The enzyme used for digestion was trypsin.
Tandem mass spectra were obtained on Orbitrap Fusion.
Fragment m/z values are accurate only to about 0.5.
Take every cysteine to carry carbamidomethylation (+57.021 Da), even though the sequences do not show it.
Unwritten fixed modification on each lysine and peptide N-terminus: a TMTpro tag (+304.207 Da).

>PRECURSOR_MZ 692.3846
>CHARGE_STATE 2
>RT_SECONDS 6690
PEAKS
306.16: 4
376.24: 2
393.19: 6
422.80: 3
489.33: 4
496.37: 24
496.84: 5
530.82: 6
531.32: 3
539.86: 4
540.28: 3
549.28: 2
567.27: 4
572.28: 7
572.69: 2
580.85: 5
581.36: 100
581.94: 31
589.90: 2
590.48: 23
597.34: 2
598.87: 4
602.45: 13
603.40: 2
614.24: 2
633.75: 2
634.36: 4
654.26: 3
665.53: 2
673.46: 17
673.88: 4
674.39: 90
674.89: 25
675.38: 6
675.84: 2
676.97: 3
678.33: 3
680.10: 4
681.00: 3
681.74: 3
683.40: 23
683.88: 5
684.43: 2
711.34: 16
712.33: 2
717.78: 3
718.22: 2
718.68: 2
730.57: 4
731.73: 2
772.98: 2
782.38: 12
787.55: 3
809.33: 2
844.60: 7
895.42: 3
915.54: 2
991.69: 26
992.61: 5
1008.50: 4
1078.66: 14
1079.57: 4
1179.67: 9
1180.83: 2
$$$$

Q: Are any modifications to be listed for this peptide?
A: None.

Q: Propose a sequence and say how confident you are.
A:
#1 ALLAGGGFSTW (confidence 0.99)

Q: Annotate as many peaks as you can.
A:
mz,ion
306.16,y2
376.24,b1
393.19,y3
489.33,b2
540.28,y4
597.34,y5
602.45,b3
603.40,b3 iso1
654.26,y6
673.46,b4
683.40,precursor-H2O^2
711.34,y7
712.33,y7 iso1
730.57,b5
731.73,b5 iso1
782.38,y8
787.55,b6
844.60,b7
895.42,y9
991.69,b8
992.61,b8 iso1
1008.50,y10
1078.66,b9
1079.57,b9 iso1
1179.67,b10
1180.83,b10 iso1